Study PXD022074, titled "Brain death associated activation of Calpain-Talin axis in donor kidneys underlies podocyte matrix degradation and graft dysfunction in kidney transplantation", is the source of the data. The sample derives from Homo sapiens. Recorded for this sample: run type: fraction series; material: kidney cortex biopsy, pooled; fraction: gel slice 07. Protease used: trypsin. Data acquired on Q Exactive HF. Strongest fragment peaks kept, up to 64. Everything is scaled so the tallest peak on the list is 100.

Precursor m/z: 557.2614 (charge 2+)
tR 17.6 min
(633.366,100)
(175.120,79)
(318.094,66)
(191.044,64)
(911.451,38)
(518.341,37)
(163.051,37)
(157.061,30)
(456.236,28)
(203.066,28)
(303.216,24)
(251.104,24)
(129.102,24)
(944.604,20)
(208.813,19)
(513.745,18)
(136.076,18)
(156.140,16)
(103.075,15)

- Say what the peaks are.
  Y immonium 136.076, y1 175.120, b2 203.066, y2 303.216, b3 318.094, y7++ 456.236, y8++ 513.745, y4 518.341, y5 633.366, y7 911.451

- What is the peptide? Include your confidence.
  1) SDDYDSKKR [99%]

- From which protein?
  Cell cycle and apoptosis regulator protein 2 (CCAR2, Q8N163), residues 195 to 203.

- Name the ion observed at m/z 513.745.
  The peak at m/z 513.745 is assigned to y8++, which represents the last 8 residues (DDYDSKKR), charge 2+.